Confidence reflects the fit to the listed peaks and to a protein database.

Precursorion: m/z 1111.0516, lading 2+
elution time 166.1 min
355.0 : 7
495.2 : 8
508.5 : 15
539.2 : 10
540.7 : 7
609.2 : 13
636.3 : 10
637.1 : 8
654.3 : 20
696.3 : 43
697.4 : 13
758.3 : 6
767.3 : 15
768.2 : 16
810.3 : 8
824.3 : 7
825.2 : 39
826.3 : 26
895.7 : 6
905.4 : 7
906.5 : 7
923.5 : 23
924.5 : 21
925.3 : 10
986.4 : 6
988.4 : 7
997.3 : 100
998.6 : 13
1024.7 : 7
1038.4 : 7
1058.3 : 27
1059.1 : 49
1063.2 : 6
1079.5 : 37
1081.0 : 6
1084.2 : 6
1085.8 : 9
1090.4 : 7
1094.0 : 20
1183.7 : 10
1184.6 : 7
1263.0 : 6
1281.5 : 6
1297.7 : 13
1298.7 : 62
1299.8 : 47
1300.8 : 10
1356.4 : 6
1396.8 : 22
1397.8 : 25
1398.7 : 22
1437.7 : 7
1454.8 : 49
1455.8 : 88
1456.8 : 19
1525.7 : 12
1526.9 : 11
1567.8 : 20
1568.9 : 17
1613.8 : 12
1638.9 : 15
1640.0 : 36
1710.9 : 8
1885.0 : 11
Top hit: DLPWAALGVDC(+57.02)VVESTGIYR (0.99)
Formula: C99H153N25O31S | Precursor mass error: +0.1 ppm | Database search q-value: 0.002 | From protein: Glyceraldehyde-3-phosphate dehydrogenase (GAPDH3, A0SNX1) | Protein positions: 92-111 | Protein's organism: Paratrimastix pyriformis | Observed mass: 2220.089 Da | Order not shown by the fragments: D1-L2, P3-A5, C11-V12, G17-R20
Fragment annotation:
  495.2 b4-NH3
  508.5 y4
  609.2 y5
  636.3 b6-H2O
  654.3 b6
  696.3 y6
  697.4 y6 isotope
  767.3 b7
  824.3 b8
  825.2 y7
  826.3 y7 isotope
  895.7 a9
  905.4 b9-H2O
  923.5 b9
  997.3 y18++
  1038.4 b10
  1183.7 y10
  1184.6 y10 isotope
  1281.5 y11-NH3
  1297.7 b12
  1298.7 y11
  1299.8 y11 isotope
  1396.8 b13
  1397.8 y12
  1398.7 y12 isotope
  1437.7 y13-NH3
  1454.8 y13
  1525.7 b14
  1526.9 b14 isotope
  1567.8 y14
  1568.9 y14 isotope
  1638.9 y15

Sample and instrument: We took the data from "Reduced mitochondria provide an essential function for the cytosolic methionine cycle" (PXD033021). Organism(s): Paratrimastix pyriformis. Recorded for this sample: material: cells; tmt channels: differential centrifugation subcellular fractions (LOPIT). Digestion was done with trypsin. Tandem mass spectra were obtained on Orbitrap Fusion by means of CID fragmentation. MS2 resolution: low (0.5 m/z tolerance).